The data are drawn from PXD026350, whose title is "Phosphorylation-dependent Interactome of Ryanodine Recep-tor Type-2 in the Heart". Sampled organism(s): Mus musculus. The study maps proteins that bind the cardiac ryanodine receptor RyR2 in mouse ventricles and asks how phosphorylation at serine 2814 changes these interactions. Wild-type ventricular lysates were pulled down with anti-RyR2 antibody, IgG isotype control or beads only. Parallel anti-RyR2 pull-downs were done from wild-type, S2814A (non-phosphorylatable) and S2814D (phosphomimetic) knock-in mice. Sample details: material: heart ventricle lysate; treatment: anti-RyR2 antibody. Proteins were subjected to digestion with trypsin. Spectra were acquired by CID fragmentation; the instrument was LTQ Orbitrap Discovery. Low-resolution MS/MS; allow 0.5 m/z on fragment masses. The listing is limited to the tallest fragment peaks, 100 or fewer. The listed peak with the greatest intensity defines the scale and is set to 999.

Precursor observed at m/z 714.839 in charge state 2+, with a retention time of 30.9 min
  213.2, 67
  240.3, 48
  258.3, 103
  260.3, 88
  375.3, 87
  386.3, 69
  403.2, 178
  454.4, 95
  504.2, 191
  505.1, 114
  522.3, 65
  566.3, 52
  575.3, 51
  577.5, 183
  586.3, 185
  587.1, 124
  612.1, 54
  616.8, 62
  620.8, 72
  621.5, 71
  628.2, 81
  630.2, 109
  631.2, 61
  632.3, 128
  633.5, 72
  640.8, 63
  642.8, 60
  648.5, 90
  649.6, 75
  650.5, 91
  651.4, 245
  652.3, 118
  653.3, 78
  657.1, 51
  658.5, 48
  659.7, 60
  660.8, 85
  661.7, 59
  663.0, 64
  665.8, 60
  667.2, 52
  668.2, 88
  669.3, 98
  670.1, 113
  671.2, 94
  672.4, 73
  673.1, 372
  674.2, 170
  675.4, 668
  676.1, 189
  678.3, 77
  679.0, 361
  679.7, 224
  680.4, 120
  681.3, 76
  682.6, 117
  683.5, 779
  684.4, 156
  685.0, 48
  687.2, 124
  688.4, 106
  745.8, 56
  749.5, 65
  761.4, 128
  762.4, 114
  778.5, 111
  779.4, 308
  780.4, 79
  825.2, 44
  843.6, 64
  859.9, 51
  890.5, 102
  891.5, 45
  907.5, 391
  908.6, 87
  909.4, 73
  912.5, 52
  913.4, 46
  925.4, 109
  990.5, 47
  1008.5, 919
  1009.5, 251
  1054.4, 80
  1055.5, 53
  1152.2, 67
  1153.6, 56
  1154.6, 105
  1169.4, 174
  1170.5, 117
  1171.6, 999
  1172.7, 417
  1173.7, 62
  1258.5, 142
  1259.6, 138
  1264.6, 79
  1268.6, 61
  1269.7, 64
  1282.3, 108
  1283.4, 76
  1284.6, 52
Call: [Carbamidomethyl]-LSYTQQM[Oxidation]EDLK, moderate
Precursor neutral mass: 1427.663 Da
Interpreted peaks:
- 260.3: y2
- 375.3: y3
- 651.4: y5
- 779.4: y6
- 907.5: y7
- 454.4: y7++
- 1008.5: y8
- 1171.6: y9
- 586.3: y9++
- 1258.5: y10
- 258.3: b2
- 522.3: b4
- 650.5: b5
- 778.5: b6
- 925.4: b7
- 1054.4: b8
- 1169.4: b9
- 990.5: y8-H2O
- 1153.6: y9-H2O
- 1154.6: y9-NH3
- 240.3: b2-H2O
- 403.2: b3-H2O
- 632.3: b5-H2O
- 1264.6: b10-H2O
- 504.2: y4 or b4-H2O
- 761.4: b6-NH3 or y6-H2O
- 652.3: y5 13C
- 780.4: y6 13C
- 908.6: y7 13C
- 1009.5: y8 13C
- 1055.5: b8 13C
- 1170.5: b9 13C
- 1172.7: y9 13C
- 1259.6: y10 13C